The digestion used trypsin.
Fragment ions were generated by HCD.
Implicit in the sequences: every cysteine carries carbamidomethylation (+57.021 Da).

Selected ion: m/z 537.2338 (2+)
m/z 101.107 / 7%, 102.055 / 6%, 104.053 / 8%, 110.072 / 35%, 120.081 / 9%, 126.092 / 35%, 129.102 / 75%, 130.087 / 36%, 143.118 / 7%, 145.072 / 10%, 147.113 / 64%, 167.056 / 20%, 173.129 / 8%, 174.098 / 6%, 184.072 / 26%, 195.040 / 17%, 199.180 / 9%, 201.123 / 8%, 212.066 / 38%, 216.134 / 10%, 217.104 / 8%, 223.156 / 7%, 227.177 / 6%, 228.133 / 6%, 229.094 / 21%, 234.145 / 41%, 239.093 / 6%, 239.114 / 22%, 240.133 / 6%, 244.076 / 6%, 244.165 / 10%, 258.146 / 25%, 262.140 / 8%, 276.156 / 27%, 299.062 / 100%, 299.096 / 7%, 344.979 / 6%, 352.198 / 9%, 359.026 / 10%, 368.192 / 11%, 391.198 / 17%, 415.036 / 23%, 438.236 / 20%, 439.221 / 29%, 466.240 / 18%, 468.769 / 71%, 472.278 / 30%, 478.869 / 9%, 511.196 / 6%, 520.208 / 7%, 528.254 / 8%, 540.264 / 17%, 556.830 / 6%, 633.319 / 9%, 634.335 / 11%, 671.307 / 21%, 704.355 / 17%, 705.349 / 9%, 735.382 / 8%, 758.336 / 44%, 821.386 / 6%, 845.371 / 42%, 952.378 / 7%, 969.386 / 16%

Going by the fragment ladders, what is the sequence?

The precursor ion at m/z 537.2338 carries charge 2+, so its neutral mass is 1072.453 Da.

y series (read from the C-terminus; start 19.018, water plus a proton):
y1 147.113: +128.095 = K
y2 276.156: +129.043 = E
y3 439.221: +163.065 = Y
y4 540.264: +101.043 = T
y5 671.307: +131.043 = M
y6 758.336: +87.029 = S
y7 845.371: +87.035 = S
Last y -> MH+ (whole peptide): 228.09 = tentatively M + P, or N + N, order unknown

What the steps support is [gap 228.09]SSMTYEK; they leave the rest open.

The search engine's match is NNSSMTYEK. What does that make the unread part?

The gap of 228.09 is NN, calculated 228.086.
Peptide mass: 1072.450 Da (calculated).

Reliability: 0.99
Fragment assignments: 147.113 is y1 +K; 276.156 is y2 +E; 439.221 is y3 +Y; 540.264 is y4 +T; 671.307 is y5 +M; 758.336 is y6 +S; 845.371 is y7 +S; 229.094 is b2 +NN; 129.102 is y1-H2O; 130.087 is y1-NH3; 258.146 is y2-H2O; 212.066 is b2-NH3; 299.096 is b3-NH3; 101.107 is immonium K; 102.055 is immonium E; 104.053 is immonium M